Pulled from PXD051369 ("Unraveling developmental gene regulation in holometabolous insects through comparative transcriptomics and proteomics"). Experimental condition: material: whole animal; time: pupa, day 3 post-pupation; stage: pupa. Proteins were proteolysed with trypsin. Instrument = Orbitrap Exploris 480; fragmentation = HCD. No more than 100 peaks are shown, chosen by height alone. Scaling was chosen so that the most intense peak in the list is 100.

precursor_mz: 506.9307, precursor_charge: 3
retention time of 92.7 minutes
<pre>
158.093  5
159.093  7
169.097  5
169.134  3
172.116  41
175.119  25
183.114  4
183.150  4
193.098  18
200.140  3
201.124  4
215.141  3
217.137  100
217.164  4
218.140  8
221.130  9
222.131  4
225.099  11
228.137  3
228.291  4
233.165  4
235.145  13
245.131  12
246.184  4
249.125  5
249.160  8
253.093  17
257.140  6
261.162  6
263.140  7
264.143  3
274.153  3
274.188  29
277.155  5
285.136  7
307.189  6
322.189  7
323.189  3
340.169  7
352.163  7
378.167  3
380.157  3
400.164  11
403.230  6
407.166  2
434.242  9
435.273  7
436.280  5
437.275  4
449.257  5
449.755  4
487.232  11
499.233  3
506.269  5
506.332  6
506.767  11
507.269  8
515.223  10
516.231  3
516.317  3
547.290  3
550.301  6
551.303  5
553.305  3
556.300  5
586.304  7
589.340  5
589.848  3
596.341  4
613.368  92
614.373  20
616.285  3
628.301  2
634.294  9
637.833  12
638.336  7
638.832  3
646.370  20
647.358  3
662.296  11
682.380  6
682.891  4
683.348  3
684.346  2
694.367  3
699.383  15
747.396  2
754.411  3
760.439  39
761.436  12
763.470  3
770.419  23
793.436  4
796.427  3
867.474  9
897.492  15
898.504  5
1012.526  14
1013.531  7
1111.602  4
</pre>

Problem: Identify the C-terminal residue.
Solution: R, that is, arginine.

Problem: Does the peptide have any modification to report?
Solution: None.

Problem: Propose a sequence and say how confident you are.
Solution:
1. MIYVDHFPIEVR - 0.99

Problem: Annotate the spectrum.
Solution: 217.137 [a2], 613.368 [y5], 760.439 [y6], 274.188 [y2], 175.119 [y1], 614.373 [y5 isotope], 253.093 [int. DH], 897.492 [y7], 1012.526 [y8], 235.145 [int. YV-CO], 761.436 [y6 isotope], 637.833 [y10++], 245.131 [b2], 225.099 [int. DH-CO], 400.164 [int. DHF], 515.223 [int. YVDH], 249.160 [int. IY-CO], 218.140 [a2 isotope], 263.140 [int. YV], 285.136 [int. HF], 1013.531 [y8 isotope], 638.336 [y10++ isotope], 352.163 [int. VDH], 257.140 [int. HF-CO], 307.189 [y5++], 403.230 [y3], 158.093 [y1-NH3], 556.300 [y9++], 277.155 [int. IY], 449.257 [y7++], 449.755 [y7++ isotope], 596.341 [y5-NH3], 1111.602 [y9], 378.167 [int. YVD], 516.317 [y4], 499.233 [int. VDHF], 547.290 [y9-H2O++], 516.231 [int. YVDH isotope], 638.832 [y10++ 2nd isotope], 694.367 [y11++]
Apparently also in the isolation window: FPALTYFR (2+, m/z 507.78): 322.189 [y2], 586.304 [y4], 699.383 [y5], 770.419 [y6], 867.474 [y7]